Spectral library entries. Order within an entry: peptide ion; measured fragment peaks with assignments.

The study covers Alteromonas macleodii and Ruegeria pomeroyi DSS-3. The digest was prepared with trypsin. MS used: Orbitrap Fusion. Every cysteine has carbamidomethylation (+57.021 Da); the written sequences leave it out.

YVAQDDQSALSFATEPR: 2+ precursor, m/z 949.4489
175.1188 : 0.192 [y1]
183.0764 : 0.049
200.1029 : 0.234 [AQ internal]
235.1434 : 0.653 [a2]
244.0916 : 0.114 [QD internal]
255.1439 : 0.078 [y2-NH3]
263.1384 : 0.537 [b2]
272.1713 : 1.000 [y2]
298.1021 : 0.039
315.1291 : 0.093 [AQD internal]
334.1767 : 0.151 [b3]
351.2015 : 0.085
359.1174 : 0.046 [QDD internal]
401.2138 : 0.109 [y3]
430.1530 : 0.049 [AQDD internal]
502.2617 : 0.143 [y4]
514.2717 : 0.555
573.2983 : 0.341 [y5]
627.2419 : 0.033
627.3550 : 0.147
720.3668 : 0.206 [y6]
773.8558 : 0.049 [y14-H2O(2+)]
807.3983 : 0.574 [y7]
813.4330 : 0.092
920.4850 : 0.385 [y8]
926.5116 : 0.036
941.4544 : 0.051
991.5178 : 0.291 [y9]
1078.5538 : 0.412 [y10]
1189.5713 : 0.106
1206.6199 : 0.231 [y11]
1255.6246 : 0.036
1321.6372 : 0.323 [y12]
1322.6204 : 0.211
1323.6422 : 0.038
1418.6625 : 0.042 [y13-H2O]
1436.6675 : 0.452 [y13]
1548.7069 : 0.043
1564.7260 : 0.088 [y14]
1635.7543 : 0.186 [y15]
Probability: 0.99

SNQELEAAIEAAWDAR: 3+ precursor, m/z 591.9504
157.1331 : 0.077 [AI-CO internal]
158.0919 : 0.087 [y1-NH3]
159.0914 : 0.167 [imm(W)]
175.1185 : 0.309 [y1]
185.1278 : 0.069 [AI internal]
201.0862 : 0.104 [EA internal]
202.0821 : 0.114 [b2]
215.1382 : 0.125 [EL-CO internal]
243.1331 : 0.178 [EL internal]
246.1555 : 1.000 [y2]
249.1226 : 0.098
265.6208 : 0.070 [y4-NH3(2+)]
272.1227 : 0.080 [EAA internal]
272.1702 : 0.111
277.1176 : 0.074
314.1701 : 0.142 [LEA internal]
354.1656 : 0.070
361.1824 : 0.300 [y3]
459.1832 : 0.091 [b4]
465.0782 : 0.106
530.2261 : 0.069
547.2607 : 0.557 [y4]
555.2391 : 0.067 [b5-NH3]
571.3180 : 0.070
618.2990 : 0.482 [y5]
688.3096 : 0.102
689.3347 : 0.625 [y6]
701.3057 : 0.077 [b6]
737.8474 : 0.079
755.3242 : 0.070 [b7-NH3]
772.3477 : 0.191 [b7]
800.3769 : 0.126
808.3417 : 0.072
818.3762 : 0.662 [y7]
826.3627 : 0.179 [b8-NH3]
839.8917 : 0.160
843.3807 : 0.260 [b8]
890.4734 : 0.137
908.5041 : 0.090
931.4605 : 0.136 [y8]
Probability: 0.99

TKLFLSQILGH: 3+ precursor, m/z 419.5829
156.0767 : 1.000 [y1]
167.0925 : 0.050
175.1192 : 0.059
191.1183 : 0.103
195.0875 : 0.198 [y2-H2O]
201.1234 : 0.401
213.0981 : 0.904 [y2]
213.1175 : 0.041
216.0981 : 0.198
217.0969 : 0.281
229.1178 : 0.046
230.1500 : 0.141 [b2]
233.1644 : 0.286
235.1069 : 0.255
260.1973 : 0.053
261.1589 : 0.219
263.1013 : 0.247
265.6896 : 0.129
275.1606 : 0.091
317.2182 : 0.391
318.1815 : 0.115
325.2243 : 0.115 [b3-H2O]
326.1816 : 0.481 [y3]
343.2342 : 0.111 [b3]
389.2544 : 0.053 [KLF internal]
393.2241 : 0.048
403.2701 : 0.048
411.2937 : 0.095
417.2500 : 0.159
430.3034 : 0.218
433.2090 : 0.159
439.2657 : 0.280 [y4]
464.2612 : 0.157
490.3034 : 0.161 [b4]
550.2974 : 0.205 [y5-NH3]
577.3689 : 0.447
603.3839 : 0.059 [b5]
611.3292 : 0.276
654.3588 : 0.096 [y6]
692.3953 : 0.615
Probability: 0.99

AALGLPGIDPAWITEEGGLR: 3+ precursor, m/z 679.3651
155.0814 : 0.265 [PG internal]
157.1335 : 0.117 [AL-CO internal]
159.0781 : 0.086
159.0913 : 0.722 [imm(W)]
169.1330 : 0.070
171.1125 : 0.114 [LG internal]
175.1189 : 0.330 [y1]
183.1486 : 0.269 [LP-CO internal]
185.1279 : 0.106 [AL internal]
197.1283 : 0.078 [IT-H2O internal]
201.0871 : 0.099
201.1227 : 0.233 [ID-CO internal]
203.1214 : 0.103
211.1438 : 0.297 [LP internal]
213.0865 : 0.100 [DP internal]
215.1384 : 0.109 [IT internal]
229.1175 : 0.120 [ID internal]
233.1279 : 0.079
242.1489 : 0.217 [ALG internal]
268.1653 : 0.092 [GLP internal]
285.1921 : 0.090 [a4]
300.1535 : 0.069
313.1877 : 0.420 [b4]
314.1347 : 0.115
345.2248 : 0.071 [y3]
355.1732 : 0.086
383.1908 : 0.960 [PGID internal]
398.2744 : 0.264
402.2448 : 0.304 [y4]
441.7434 : 0.086
531.2874 : 0.354 [y5]
660.3322 : 0.369 [y6]
761.3801 : 1.000 [y7]
805.9044 : 0.079 [y15(2+)]
806.4191 : 0.117
874.4635 : 0.519 [y8]
958.4962 : 0.092
1060.5374 : 0.240 [y9]
1131.5785 : 0.081 [y10]
1228.6356 : 0.463 [y11]
Probability: 0.99